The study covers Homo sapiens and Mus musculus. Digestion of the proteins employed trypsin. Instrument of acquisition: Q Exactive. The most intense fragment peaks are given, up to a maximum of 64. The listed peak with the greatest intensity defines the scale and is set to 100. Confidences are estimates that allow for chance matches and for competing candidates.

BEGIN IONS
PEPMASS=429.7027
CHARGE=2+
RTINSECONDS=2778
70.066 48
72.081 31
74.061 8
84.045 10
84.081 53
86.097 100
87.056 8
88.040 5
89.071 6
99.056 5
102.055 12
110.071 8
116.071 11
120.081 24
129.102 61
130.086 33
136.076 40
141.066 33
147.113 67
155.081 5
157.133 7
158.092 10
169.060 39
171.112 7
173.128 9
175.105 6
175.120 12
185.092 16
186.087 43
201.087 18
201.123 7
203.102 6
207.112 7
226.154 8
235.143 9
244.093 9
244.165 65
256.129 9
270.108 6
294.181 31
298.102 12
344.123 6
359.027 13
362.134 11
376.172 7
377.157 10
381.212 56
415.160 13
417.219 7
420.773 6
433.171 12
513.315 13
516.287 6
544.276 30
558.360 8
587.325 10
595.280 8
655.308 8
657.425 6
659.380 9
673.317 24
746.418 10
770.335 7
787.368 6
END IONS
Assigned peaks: imm E-H2O = 84.05; imm K-NH3 = 84.08; imm N = 87.06; imm E = 102.06; imm F = 120.08; y1-H2O = 129.10; y1-NH3 = 130.09; imm Y = 136.08; y1 = 147.11; a2 = 158.09; b2-NH3 = 169.06; b2 = 186.09; y2 = 294.18; b3-NH3 = 298.10; y3 = 381.21; y4 = 544.28; y5-H2O = 655.31; y5 = 673.32; y6-NH3 = 770.34; y6 = 787.37
Sequence: ANEYSFK (99%)
Modifications: none
Chemical formula: C39H55N9O13
Monoisotopic mass: 857.3919 Da
Precursor mass error: -1.3 ppm
Bond coverage: 6 of 6
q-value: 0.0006
Measured neutral mass: 857.391 Da